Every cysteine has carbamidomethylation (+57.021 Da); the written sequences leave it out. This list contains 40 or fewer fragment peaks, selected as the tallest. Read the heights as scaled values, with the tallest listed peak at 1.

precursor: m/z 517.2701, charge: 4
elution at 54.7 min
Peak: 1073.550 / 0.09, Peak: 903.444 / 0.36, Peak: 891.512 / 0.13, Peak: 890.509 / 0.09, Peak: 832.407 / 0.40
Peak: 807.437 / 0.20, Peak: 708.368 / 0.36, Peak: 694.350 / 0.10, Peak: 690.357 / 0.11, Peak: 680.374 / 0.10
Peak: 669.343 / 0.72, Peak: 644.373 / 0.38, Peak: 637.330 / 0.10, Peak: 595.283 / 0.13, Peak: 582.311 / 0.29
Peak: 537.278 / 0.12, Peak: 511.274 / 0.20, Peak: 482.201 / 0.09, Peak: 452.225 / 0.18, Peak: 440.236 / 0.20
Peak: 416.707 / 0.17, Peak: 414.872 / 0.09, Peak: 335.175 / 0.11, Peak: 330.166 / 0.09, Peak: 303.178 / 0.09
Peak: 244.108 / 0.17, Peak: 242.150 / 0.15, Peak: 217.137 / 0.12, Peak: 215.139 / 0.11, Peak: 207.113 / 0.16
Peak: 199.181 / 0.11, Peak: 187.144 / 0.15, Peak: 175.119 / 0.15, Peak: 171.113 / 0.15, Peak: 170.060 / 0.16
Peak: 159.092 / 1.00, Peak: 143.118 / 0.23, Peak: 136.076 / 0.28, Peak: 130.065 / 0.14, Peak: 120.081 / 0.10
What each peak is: y1 at 175.12; y2 at 303.18; y3 at 440.24; y4 at 511.27; y5 at 582.31; y6 at 669.34; y6++ at 335.18; y7 at 832.41; y7++ at 416.71; y8 at 903.44; y8++ at 452.23; y10 at 1073.55; y10++ at 537.28; b6 at 637.33; b7 at 708.37; b8 at 807.44; b7-H2O at 690.36; a2 at 199.18; a7 at 680.37; int(LG-CO) at 143.12; int(LG) at 171.11; int(GLA) at 242.15; int(WG) at 244.11; Imm-Y at 136.08; Imm-W at 159.09
Candidates, best first:
#1 LLGHTDAVWGLAYSAAHQR, 0.99
Chemical formula: C93H140N28O26
Bonds covered: 12 of 18
From protein: Striatin (STRN, O43815)
Organism: Homo sapiens
Precursor neutral mass: 2065.051 Da
Order not shown by the fragments: L1-D6, G10-L11

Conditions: Organism: Homo sapiens. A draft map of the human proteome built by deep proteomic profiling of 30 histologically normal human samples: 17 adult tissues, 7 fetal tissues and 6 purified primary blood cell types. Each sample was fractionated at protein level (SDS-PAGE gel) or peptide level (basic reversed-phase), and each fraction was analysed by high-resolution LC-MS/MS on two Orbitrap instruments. Sample conditions: clinical group: histologically normal; time: adult; material: CD4+ T cells; extract: basic reversed-phase peptide fractionation; method: basic reversed-phase fractionation, LTQ Orbitrap Elite; fraction: 02. The peptide ions were fragmented by HCD.